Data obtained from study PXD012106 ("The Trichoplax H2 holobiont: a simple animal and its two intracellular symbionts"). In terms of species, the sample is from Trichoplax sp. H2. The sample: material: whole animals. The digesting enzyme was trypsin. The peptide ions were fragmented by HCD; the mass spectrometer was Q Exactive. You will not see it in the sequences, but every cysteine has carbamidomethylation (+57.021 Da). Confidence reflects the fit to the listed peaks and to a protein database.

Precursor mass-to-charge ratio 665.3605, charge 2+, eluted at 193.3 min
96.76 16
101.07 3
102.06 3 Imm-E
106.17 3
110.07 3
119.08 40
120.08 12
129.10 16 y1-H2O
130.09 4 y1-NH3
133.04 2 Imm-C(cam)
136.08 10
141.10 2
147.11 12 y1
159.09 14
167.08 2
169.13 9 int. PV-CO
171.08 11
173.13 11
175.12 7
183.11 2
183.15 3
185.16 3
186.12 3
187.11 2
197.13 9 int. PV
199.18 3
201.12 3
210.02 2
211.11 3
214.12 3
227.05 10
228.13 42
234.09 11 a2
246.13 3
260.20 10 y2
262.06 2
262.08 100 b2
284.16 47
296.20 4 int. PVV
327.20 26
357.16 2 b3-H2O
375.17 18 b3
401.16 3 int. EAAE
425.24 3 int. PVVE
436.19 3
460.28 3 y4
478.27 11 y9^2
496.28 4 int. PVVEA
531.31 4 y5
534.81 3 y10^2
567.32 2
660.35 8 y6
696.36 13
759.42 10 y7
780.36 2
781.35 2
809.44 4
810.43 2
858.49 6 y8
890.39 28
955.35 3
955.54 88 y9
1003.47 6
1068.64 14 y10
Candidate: TCLPVVEAAEIK
Conf.: 99%
Modified residues: only the fixed ones
Molecular formula: C58H100N14O19S
Monoisotopic mass: 1328.7010 Da
Precursor error: +4.1 ppm
Protein: Lipid-binding serum glycoprotein N-terminal domain-containing protein (TRIADDRAFT_53032, B3RN43)
Observed mass: 1328.706 Da